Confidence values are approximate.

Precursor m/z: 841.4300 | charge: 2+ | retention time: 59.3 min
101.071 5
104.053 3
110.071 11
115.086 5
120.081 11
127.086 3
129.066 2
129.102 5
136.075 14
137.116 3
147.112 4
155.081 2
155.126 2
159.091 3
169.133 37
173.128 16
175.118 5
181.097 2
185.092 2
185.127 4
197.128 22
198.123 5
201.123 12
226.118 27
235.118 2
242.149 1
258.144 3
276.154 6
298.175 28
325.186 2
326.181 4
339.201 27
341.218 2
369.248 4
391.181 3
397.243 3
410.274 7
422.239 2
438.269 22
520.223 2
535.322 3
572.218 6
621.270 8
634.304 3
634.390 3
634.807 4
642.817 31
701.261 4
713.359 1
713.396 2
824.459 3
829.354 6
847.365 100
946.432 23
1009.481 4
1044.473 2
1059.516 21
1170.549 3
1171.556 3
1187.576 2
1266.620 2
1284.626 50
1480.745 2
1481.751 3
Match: SLPVPQLVPETEDEK selected as M+1 [90%]
Modifications: none | Theoretical neutral mass: 1679.8618 Da | Share of listed intensity explained: 84% | Backbone bonds with an ion: 12 of 14 | Observed mass: 1680.845 Da (M+1 peak) | Residues whose order the peaks leave open: S1-L2, P9-E10
Peaks accounted for: 147.11 y1 +K; 276.15 y2 +E; 391.18 y3 +D; 520.22 y4 +E; 621.27 y5 +T; 847.37 y7 +PE; 946.43 y8 +V; 1059.52 y9 +L; 1187.58 y10 +Q; 1284.63 y11 +P; 642.82 y11++; 1480.75 y13 +PV; 201.12 b2 +SL; 298.18 b3 +P; 397.24 b4 +V; 129.10 y1-H2O; 258.14 y2-H2O; 829.35 y7-H2O; 1170.55 y10-NH3; 1266.62 y11-H2O; 634.30 y11-NH3++; 173.13 a2; 369.25 a4; 169.13 int PV-CO; 197.13 int PV; 198.12 int PQ-CO; 226.12 int PQ; 242.15 int QL; 325.19 int VPQ; 339.20 int PQL; 341.22 int QLV; 422.24 int PVPQ; 438.27 int VPQL; 535.32 int PVPQL; 572.22 int PETED; 634.39 int PVPQLV; 701.26 int PETEDE; 101.07 immonium Q; 634.81 y11-NH3++ M+1; 1171.56 y10-NH3 M+1; 1481.75 y13 M+1

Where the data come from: organism=Homo sapiens. The sample: strain: HEK293; material: cells; method: SILAC labelling; fraction: 12. Protein cleavage by trypsin. Acquired with HCD fragmentation.